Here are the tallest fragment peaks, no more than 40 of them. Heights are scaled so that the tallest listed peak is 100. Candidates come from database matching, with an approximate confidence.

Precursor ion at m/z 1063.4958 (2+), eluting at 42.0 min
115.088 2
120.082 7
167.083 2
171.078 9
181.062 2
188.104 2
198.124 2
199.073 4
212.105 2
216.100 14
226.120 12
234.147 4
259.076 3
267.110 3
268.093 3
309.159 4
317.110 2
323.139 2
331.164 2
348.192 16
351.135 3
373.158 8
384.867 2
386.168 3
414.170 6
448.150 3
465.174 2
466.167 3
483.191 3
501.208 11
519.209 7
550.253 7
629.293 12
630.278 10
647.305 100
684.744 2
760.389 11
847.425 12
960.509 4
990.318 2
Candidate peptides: {"NTSTDFPQM[+15.9949]QLSLPSDNSK": "99%"}
Modifications: oxidation on M9
Theoretical neutral mass: 2124.9634 Da
Precursor error: +6.4 ppm
Share of listed intensity explained: 78%
Backbone bonds with an ion: 9 of 18
Precursor neutral mass: 2124.977 Da
Residues whose order the peaks leave open: N1-T2, S3-D5, F6-Q10, S15-D16, S18-K19
Annotated peaks: {"y2": 234.147, "y3": 348.192, "y5": 550.253, "y6": 647.305, "y7": 760.389, "y8": 847.425, "y9": 960.509, "b2": 216.100, "b5": 519.209, "y3-17": 331.164, "y6-18": 629.293, "y6-17": 630.278, "b2-17": 199.073, "b4-18": 386.168, "a2": 188.104, "int PQ-28": 198.124, "int PQ": 226.120, "int SDN": 317.110, "int PQM[+15.9949]": 373.158, "imm(F)": 120.082}

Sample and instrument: The sample material stems from Homo sapiens. Digestion enzyme: trypsin. Note that fragmentation was by HCD.